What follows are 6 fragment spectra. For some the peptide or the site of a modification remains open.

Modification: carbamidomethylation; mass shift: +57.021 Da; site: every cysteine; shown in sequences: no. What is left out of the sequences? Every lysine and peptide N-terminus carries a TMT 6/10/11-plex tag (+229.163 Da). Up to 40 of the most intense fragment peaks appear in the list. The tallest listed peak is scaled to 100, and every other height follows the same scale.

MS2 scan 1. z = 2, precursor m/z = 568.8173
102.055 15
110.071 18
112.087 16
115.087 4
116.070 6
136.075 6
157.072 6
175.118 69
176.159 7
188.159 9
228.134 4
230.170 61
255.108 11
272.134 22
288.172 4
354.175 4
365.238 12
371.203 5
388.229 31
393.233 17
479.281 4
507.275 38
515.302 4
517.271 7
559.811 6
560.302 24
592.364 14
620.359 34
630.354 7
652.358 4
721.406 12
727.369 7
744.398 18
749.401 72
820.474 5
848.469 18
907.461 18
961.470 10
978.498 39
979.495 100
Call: YNIEVNR 95%
Peak identities: 175.118 y1, 388.229 y3, 517.271 y4, 630.354 y5, 744.398 y6, 393.233 b1, 507.275 b2, 620.359 b3, 749.401 b4, 848.469 b5, 272.134 y2-NH3, 371.203 y3-NH3, 727.369 y6-NH3, 365.238 a1, 479.281 a2, 592.364 a3, 721.406 a4, 820.474 a5, 559.811 p-H2O++, 560.302 p-NH3++, 228.134 int NI, 102.055 imm(E), 112.087 imm(R-NH3), 136.075 imm(Y), 230.170 intact tag

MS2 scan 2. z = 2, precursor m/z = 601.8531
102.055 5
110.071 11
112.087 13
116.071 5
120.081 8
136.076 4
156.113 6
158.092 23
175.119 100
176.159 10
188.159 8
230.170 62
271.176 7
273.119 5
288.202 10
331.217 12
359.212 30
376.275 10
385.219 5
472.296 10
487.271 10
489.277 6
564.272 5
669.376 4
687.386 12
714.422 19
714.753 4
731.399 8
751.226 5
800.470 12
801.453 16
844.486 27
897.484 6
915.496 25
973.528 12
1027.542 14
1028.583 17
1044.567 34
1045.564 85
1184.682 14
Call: ELEISNLR 90%
Peak identities: 175.119 y1, 288.202 y2, 489.277 y4, 731.399 y6, 844.486 y7, 359.212 b1, 472.296 b2, 714.422 b4, 801.453 b5, 915.496 b6, 1028.583 b7, 158.092 y1-NH3, 271.176 y2-NH3, 385.219 y3-NH3, 897.484 b6-H2O, 331.217 a1, 102.055 imm(E), 112.087 imm(R-NH3), 230.170 intact tag

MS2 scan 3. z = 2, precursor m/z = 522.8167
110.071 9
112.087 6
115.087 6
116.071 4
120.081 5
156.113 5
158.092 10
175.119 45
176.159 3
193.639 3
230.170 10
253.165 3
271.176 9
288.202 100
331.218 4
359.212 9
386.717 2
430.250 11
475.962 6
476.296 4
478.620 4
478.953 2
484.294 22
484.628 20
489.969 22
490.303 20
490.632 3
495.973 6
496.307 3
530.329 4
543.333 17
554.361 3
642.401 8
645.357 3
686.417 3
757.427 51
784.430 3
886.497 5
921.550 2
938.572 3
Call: EALVDLR 85%
Peak identities: 175.119 y1, 288.202 y2, 686.417 y6, 359.212 b1, 430.250 b2, 543.333 b3, 642.401 b4, 757.427 b5, 158.092 y1-NH3, 271.176 y2-NH3, 331.218 a1, 112.087 imm(R-NH3), 230.170 intact tag

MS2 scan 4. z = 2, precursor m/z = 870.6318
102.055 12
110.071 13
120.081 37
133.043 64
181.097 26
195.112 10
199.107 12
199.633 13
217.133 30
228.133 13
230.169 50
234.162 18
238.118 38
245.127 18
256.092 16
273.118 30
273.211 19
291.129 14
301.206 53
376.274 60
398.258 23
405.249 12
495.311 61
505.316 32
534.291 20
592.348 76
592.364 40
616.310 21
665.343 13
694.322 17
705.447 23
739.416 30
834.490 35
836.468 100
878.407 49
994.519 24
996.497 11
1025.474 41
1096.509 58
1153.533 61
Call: not identified

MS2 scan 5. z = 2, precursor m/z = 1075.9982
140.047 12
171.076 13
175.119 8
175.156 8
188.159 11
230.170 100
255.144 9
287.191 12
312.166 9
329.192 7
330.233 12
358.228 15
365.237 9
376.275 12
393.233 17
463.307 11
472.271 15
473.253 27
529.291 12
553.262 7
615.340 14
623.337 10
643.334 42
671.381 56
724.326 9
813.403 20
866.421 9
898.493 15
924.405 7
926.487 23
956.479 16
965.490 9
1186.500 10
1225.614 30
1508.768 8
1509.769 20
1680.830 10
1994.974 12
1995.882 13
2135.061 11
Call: YCGNAEFDVNECSK 99%
Peak identities: 376.275 y1, 463.307 y2, 623.337 y3, 866.421 y5, 965.490 y6, 393.233 b1, 553.262 b2, 724.326 b4, 924.405 b6, 1186.500 b8, 365.237 a1, 230.170 intact tag

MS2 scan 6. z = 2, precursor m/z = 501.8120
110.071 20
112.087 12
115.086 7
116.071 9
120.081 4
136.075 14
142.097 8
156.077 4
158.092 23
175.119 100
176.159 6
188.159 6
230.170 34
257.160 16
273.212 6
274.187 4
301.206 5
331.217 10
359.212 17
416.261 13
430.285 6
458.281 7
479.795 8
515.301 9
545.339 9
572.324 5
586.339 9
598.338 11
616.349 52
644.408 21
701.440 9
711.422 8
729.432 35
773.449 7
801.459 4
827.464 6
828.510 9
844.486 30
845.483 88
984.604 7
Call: EVGTIVR 95%
Peak identities: 175.119 y1, 274.187 y2, 545.339 y5, 644.408 y6, 359.212 b1, 458.281 b2, 515.301 b3, 616.349 b4, 729.432 b5, 158.092 y1-NH3, 257.160 y2-NH3, 598.338 b4-H2O, 711.422 b5-H2O, 331.217 a1, 430.285 a2, 701.440 a5, 112.087 imm(R-NH3), 230.170 intact tag

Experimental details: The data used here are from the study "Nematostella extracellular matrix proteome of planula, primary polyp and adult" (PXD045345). Origin (species): Nematostella vectensis. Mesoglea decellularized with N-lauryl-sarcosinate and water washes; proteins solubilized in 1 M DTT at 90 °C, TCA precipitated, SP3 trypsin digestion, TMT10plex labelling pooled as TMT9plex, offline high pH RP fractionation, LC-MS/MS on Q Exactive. Proteolysis: trypsin. The instrument in this experiment was Q Exactive.